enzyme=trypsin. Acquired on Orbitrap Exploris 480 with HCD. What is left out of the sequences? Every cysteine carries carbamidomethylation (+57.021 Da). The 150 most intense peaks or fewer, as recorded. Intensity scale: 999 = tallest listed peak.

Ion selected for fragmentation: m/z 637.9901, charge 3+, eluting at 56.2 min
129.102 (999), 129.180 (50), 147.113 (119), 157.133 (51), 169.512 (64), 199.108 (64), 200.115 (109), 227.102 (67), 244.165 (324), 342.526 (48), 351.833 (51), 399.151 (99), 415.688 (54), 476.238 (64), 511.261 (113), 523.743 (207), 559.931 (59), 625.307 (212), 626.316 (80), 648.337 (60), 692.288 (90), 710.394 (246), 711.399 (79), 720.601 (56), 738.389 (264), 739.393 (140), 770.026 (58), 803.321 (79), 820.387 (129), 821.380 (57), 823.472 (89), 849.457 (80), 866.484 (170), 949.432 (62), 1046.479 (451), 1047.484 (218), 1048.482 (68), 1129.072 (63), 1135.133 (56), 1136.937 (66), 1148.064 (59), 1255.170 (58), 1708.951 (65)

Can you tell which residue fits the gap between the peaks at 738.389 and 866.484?
A residue mass of 128.095, that of lysine (K), matches the observed gap of 128.095.

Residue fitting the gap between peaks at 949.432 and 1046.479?
With a residue mass of 97.053, proline (P) matches the gap of 97.047.

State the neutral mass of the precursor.
By the relation M = (m/z − 1.00728) × 3, M is 1910.948 Da.

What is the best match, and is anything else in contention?
(carb)-RPVDNLKPEGDFEQPK
Certainty: 85%
Could also be: another sequence or form (confidence 15%)

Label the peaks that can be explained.
y1+ (147.11), y2+ (244.17), y5+ (648.34), y7+ (820.39), y8+ (949.43), y9+ (1046.48), y9++ (523.74), b1+ (200.12), b4+ (511.26), b5+ (625.31), b6+ (738.39), b7+ (866.48), y1-H2O+ (129.10), b7-NH3+ (849.46), a6+ (710.39), int PE-CO (199.11), int PE (227.10), int PEGD (399.15), b5+ isotope (626.32), a6+ isotope (711.40), b6+ isotope (739.39), y9+ isotope (1047.48), y9+ 2nd isotope (1048.48)

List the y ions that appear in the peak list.
y1, y2, y5, y7, y8 and y9.

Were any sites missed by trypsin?
Count: 0.